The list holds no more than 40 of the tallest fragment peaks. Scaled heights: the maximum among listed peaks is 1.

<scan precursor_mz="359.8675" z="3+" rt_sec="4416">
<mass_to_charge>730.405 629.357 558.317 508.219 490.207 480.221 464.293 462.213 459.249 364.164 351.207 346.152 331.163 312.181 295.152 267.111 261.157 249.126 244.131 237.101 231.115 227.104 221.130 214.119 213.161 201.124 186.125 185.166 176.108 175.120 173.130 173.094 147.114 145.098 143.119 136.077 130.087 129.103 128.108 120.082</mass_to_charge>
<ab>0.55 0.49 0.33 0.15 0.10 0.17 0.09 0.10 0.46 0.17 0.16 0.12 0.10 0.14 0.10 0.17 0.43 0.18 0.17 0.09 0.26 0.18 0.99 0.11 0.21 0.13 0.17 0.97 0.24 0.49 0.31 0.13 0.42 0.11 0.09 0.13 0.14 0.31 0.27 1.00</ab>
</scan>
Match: VTFTAVFHR, secure, 99%
Mods: none
Molecular formula: C51H76N14O12
Theoretical neutral mass: 1076.5767 Da
Precursor mass error: +3.7 ppm
Matched intensity: 37%
Cleavages seen: 7 of 8
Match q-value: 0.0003
Protein: Fibrohexamerin-like (A0A8R2R443)
Stretches of unproven order: V1-T2
Explained peaks: immonium F at 120.082; a2 at 173.130; y1 at 175.120; b2 at 201.124; y2-NH3 at 295.152; y2 at 312.181; y3 at 459.249; y4 at 558.317; y5 at 629.357; y6 at 730.405

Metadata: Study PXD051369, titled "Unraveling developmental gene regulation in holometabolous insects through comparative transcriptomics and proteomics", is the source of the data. Sample organism: Bombyx mori. Conditions of this sample: material: whole animal; time: egg, freshly laid (white); stage: egg. The proteins underwent trypsin digestion. Spectra from Orbitrap Exploris 480, fragmentation method HCD.